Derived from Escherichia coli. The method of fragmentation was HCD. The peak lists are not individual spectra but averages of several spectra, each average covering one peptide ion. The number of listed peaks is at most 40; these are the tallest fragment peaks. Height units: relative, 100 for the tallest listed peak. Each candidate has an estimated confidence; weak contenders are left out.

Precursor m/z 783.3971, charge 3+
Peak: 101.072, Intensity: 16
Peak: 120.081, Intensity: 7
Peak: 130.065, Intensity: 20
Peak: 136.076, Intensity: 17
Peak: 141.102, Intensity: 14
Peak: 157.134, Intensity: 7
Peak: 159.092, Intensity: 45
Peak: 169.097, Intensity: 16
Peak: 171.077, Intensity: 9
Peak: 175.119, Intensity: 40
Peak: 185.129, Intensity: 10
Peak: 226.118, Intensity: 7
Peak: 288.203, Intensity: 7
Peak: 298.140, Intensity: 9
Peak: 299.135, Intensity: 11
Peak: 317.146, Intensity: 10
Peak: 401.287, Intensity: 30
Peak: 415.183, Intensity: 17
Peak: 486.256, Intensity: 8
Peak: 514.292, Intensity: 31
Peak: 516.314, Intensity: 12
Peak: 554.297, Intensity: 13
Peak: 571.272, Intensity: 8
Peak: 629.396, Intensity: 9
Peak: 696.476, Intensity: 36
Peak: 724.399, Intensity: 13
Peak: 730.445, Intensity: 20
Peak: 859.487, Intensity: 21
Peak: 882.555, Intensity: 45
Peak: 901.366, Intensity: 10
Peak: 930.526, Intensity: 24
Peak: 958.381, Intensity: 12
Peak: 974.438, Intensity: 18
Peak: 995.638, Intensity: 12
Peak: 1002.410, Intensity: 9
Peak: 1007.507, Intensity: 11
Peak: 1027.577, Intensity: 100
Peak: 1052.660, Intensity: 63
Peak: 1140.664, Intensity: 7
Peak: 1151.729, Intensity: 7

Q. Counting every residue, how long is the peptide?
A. Length: 20 residues.

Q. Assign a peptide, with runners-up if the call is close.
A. STQVYGQD[Carboxy]VWLPAETLDLIR 99%

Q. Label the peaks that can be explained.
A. 101.072 is imm(Q); 136.076 is imm(Y); 141.102 is internal PA-CO; 159.092 is imm(W); 169.097 is internal PA; 171.077 is b2-H2O; 175.119 is y1; 288.203 is y2; 298.140 is internal PAE; 299.135 is b3-H2O; 317.146 is b3; 401.287 is y3; 514.292 is y9²⁺; 516.314 is y4; 629.396 is y5; 730.445 is y6; 859.487 is y7; 930.526 is y8; 1027.577 is y9; 1140.664 is y10

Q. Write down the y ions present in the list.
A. y1, y2, y3, y4, y5, y6, y7, y8, y9 and y10.